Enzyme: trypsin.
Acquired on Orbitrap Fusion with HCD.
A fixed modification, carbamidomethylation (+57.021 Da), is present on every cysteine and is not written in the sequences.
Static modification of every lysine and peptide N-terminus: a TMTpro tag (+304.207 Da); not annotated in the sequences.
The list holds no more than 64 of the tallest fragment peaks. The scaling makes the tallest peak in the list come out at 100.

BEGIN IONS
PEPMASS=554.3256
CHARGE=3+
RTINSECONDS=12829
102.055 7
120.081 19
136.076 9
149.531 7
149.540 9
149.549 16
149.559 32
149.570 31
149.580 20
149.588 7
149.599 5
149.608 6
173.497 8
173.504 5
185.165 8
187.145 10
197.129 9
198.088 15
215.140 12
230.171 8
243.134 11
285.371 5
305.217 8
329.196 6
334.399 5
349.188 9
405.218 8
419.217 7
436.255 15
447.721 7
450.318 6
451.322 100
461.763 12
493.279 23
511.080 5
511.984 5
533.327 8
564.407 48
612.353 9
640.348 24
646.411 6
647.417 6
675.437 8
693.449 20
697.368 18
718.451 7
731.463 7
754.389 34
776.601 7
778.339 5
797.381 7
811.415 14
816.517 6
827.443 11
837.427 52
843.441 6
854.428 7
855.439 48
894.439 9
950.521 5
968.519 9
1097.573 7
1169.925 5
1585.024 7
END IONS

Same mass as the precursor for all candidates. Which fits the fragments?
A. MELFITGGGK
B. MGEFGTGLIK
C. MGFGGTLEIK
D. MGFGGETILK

Answer: C, MGFGGTLEIK. The b and y ion matches total 2 for A, 5 for B, 11 for C and 8 for D.

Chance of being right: 99%
Peak labels:
451.322	y1
564.407	y2
693.449	y3
436.255	b1
493.279	b2
640.348	b3
697.368	b4
754.389	b5
855.439	b6
968.519	b7
1097.573	b8
675.437	y3-H2O
837.427	b6-H2O
950.521	b7-H2O
612.353	a3
827.443	a6
187.145	int(TL-CO)
197.129	int(TL-H2O)
215.140	int(TL)
243.134	int(LE)
102.055	imm(E)
120.081	imm(F)
305.217	cleaved tag